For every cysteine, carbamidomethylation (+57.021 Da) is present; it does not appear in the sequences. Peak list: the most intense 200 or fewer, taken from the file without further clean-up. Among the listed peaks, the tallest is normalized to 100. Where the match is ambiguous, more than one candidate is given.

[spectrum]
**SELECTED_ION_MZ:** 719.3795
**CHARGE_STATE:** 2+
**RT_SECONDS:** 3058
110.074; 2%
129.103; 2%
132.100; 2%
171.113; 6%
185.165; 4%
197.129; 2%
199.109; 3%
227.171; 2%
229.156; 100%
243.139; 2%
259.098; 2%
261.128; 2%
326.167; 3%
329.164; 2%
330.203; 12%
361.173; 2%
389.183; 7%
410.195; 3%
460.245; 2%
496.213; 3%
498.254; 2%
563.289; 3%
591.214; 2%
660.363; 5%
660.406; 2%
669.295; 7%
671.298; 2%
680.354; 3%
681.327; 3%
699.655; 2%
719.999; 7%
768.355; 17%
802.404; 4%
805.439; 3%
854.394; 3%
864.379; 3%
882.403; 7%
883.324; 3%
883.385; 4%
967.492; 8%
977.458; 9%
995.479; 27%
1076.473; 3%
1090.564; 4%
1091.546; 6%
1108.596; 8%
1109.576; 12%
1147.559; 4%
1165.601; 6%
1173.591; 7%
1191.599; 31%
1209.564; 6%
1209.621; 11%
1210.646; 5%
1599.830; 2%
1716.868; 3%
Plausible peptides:
#1 ESVTDHVNLITPL, 99%
Mods: none
Elemental formula: C63H104N16O22
Monoisotopic mass: 1436.7511 Da
Precursor mass error: -4.6 ppm
Intensity explained: 64%
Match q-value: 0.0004
Peptide ends: one end was not made by the enzyme
Order taken from the database: E1-H6
Identified fragments: y1+ +L 132.10, y2+ +P 229.16, y3+ +T 330.20, b6+ 669.30, b7+ +V 768.36, b8+ +N 882.40, b9+ +L 995.48, b9++ 498.25, b11+ +IT 1209.62, b8-H2O+ 864.38, b9-H2O+ 977.46, b10-H2O+ 1090.56, b10-NH3+ 1091.55, b11-H2O+ 1191.60, a9+ 967.49, internal-TP-CO 171.11, internal-TP 199.11, immonium H 110.07

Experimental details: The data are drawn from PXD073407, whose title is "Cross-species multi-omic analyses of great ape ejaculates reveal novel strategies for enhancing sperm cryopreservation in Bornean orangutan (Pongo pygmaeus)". Organisms in this study: Pan troglodytes and Pongo pygmaeus. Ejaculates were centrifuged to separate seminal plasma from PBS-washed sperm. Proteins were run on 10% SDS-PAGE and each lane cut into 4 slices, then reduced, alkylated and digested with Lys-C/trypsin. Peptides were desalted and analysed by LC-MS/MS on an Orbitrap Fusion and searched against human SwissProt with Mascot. Sample details: material: seminal plasma. Digestion: trypsin. Note that the instrument was Orbitrap Fusion.